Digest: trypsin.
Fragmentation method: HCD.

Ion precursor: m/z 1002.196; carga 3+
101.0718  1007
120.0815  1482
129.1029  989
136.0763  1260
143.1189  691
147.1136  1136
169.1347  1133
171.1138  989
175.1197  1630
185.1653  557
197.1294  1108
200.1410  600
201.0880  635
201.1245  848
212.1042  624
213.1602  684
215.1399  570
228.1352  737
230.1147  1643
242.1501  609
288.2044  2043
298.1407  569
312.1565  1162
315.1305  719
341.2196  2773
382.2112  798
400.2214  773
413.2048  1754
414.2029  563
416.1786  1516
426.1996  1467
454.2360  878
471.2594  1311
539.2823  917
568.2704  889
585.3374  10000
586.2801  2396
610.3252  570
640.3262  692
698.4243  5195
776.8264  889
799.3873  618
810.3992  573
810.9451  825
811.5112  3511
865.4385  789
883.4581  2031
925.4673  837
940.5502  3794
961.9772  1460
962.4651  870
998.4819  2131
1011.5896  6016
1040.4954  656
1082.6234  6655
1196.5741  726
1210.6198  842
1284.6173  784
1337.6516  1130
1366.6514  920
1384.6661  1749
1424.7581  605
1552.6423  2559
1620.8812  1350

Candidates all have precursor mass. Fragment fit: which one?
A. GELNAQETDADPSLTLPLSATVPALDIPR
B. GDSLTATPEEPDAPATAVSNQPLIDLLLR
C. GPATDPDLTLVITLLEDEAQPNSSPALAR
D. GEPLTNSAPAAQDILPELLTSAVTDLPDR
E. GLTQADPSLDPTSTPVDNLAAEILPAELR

Option E: GLTQADPSLDPTSTPVDNLAAEILPAELR. In terms of matched b and y ions, the counts are 2 for A, 2 for B, 2 for C, 1 for D and 17 for E.

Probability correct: 0.99
Peak annotations: y1 175.1197, y2 288.2044, y5 585.3374, y6 698.4243, y7 811.5112, y8 940.5502, y9 1011.5896, y10 1082.6234, y15++ 810.9451, b2 171.1138, b4 400.2214, b5 471.2594, b6 586.2801, b9 883.4581, b10 998.4819, b12 1196.5741, b14 1384.6661, b4-H2O 382.2112, b5-NH3 454.2360, b6-H2O 568.2704, b9-H2O 865.4385, b14-H2O 1366.6514, a2 143.1189, internal PV-CO 169.1347, internal PV 197.1294, internal NL-CO 200.1410, internal AE 201.0880, internal SL 201.1245, internal TQ-H2O 212.1042, internal LT 215.1399, internal NL 228.1352, internal TQ 230.1147, internal PAE 298.1407, internal PVD 312.1565, internal QAD 315.1305, internal DPSL 413.2048, internal DNLA 414.2029, internal TQAD 416.1786, internal PVDN 426.1996, internal PVDNL 539.2823, internal PVDNLA 610.3252, immonium Q 101.0718